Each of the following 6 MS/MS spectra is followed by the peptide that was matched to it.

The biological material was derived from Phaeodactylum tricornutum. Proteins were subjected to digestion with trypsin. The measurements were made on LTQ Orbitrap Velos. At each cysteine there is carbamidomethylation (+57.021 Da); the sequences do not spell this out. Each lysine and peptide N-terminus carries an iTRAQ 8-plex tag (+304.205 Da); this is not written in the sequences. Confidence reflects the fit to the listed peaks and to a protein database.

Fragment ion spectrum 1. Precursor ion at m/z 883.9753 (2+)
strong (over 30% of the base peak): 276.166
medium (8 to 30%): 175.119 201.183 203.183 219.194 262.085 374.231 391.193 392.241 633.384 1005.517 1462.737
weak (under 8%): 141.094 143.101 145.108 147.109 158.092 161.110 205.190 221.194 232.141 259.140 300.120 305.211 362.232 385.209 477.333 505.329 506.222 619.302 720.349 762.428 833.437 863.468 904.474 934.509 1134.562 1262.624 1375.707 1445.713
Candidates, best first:
1. SLQETALTLDDTR - 99%
Mods: only the fixed ones; Error: -0.2 ppm; Bonds covered: 12 of 12; Stretches of unproven order: none
Fragment assignments:
276.17 → y2
392.24 → b1
175.12 → y1
391.19 → y3
1005.52 → y9
633.38 → b3
762.43 → b4
1262.62 → y11
505.33 → b2
477.33 → a2
934.51 → b6
904.47 → y8
1375.71 → y12
158.09 → y1-NH3
259.14 → y2-NH3
1134.56 → y10
720.35 → y6
863.47 → b5
305.21 → whole tag
619.30 → y5
833.44 → y7
506.22 → y4

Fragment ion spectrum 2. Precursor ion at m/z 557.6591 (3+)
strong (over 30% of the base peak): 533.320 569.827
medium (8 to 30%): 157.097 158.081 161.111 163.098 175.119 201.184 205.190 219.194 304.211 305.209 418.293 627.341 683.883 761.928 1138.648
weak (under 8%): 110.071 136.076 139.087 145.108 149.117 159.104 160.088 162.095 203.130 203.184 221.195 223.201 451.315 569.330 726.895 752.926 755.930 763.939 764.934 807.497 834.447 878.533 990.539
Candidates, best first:
1. LDPYAAEKR - 99%
Mods: only the fixed ones; Error: -3.5 ppm; Bonds covered: 6 of 8; Stretches of unproven order: P3-Y4, A6-E7
Fragment assignments:
569.83 → y7++
533.32 → b2
418.29 → b1
304.21 → y2++
175.12 → y1
627.34 → y8++
1138.65 → y7
305.21 → whole tag
136.08 → imm. Y
878.53 → y5
807.50 → y4

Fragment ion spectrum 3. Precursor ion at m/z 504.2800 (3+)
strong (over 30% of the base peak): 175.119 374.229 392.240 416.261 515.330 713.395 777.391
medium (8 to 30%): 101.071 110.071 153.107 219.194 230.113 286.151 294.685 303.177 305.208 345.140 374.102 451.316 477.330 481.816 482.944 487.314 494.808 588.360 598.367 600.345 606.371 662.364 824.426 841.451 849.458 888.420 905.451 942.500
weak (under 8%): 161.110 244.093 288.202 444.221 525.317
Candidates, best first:
1. SITQDM(+15.99)VLQR - 99%
Mods: oxidation on M6; Error: +3.6 ppm; Bonds covered: 8 of 9; Stretches of unproven order: I2-T3
Fragment assignments:
392.24 → b1
416.26 → y3
713.40 → y6-CH4SO
175.12 → y1
515.33 → y4
777.39 → y6
303.18 → y2
598.37 → y5-CH4SO
588.36 → b3-H2O
841.45 → y7-CH4SO
101.07 → imm. Q
849.46 → b5
487.31 → b2-H2O
662.36 → y5
606.37 → b3
477.33 → a2
905.45 → y7
942.50 → y8-CH4SO
286.15 → y2-NH3
482.94 → precursor-CH4SO+++
888.42 → y7-NH3
345.14 → int TQD
230.11 → int TQ
444.22 → y7-H2O++
244.09 → int QD

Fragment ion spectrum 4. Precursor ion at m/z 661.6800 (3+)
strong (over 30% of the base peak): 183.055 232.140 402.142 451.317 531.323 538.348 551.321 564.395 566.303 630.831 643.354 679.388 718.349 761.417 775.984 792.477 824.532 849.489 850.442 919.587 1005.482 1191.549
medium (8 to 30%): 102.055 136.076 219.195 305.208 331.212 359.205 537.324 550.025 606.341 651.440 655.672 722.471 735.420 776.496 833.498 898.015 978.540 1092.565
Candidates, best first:
1. SSSILGEDETESLVGR - 99%
Mods: only the fixed ones; Error: +3.6 ppm; Bonds covered: 9 of 15; Stretches of unproven order: S1-S3, D8-E9, T10-E11, S12-L13, G15-R16
Fragment assignments:
679.39 → b4
792.48 → b5
1191.55 → y11
1005.48 → y9
232.14 → y2
761.42 → y7
531.32 → y5
566.30 → b3
849.49 → b6
331.21 → y3
978.54 → b7
655.67 → precursor-H2O+++
102.06 → imm. E

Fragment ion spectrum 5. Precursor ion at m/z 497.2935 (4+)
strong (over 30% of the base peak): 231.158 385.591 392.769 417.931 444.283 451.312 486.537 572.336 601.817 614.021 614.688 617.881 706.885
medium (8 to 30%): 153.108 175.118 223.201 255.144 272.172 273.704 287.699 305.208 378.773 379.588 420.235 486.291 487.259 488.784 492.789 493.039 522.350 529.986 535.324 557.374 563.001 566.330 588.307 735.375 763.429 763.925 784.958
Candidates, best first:
1. RIPLPVRDFTSQPR - 99%
Mods: only the fixed ones; Error: -1.4 ppm; Bonds covered: 9 of 13; Stretches of unproven order: P3-L4, P5-R7, S11-Q12
Fragment assignments:
601.82 → y10++
706.89 → y12++
231.16 → b1++
617.88 → b8-NH3++
392.77 → b4++
572.34 → b12+++
417.93 → b8+++
763.93 → y13++ iso1
557.37 → b2-NH3
763.43 → y13++
255.14 → y2-NH3
492.79 → precursor-H2O++++
493.04 → precursor-NH3++++
735.38 → y6
588.31 → y5
487.26 → y4
175.12 → y1
379.59 → b7+++
272.17 → y2
784.96 → b11-H2O++
287.70 → b2++

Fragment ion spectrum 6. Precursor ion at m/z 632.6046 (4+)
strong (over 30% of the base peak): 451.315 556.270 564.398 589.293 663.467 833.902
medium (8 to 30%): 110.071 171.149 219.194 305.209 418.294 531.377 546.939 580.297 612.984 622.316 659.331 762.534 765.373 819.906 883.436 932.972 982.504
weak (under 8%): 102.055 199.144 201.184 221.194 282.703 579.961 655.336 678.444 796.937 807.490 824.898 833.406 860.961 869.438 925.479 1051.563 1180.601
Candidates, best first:
1. ILFEEDEHPDHVVVIK - 99%
Mods: only the fixed ones; Error: -2.0 ppm; Bonds covered: 13 of 15; Stretches of unproven order: E5-D6, P9-D10
Fragment assignments:
833.90 → b11++
451.32 → y1
564.40 → y2
556.27 → b11+++
663.47 → y3
589.29 → b12+++
622.32 → b13+++
883.44 → b12++
531.38 → b2
762.53 → y4
765.37 → b10++
418.29 → b1
932.97 → b13++
110.07 → imm. H
982.50 → b14++
171.15 → int VV-CO
659.33 → b8++
305.21 → whole tag
282.70 → y2++
655.34 → b14+++
925.48 → y13++
860.96 → y12++
1051.56 → b6
199.14 → int VV
678.44 → b3
102.06 → imm. E
824.90 → b11-H2O++
807.49 → b4
1180.60 → b7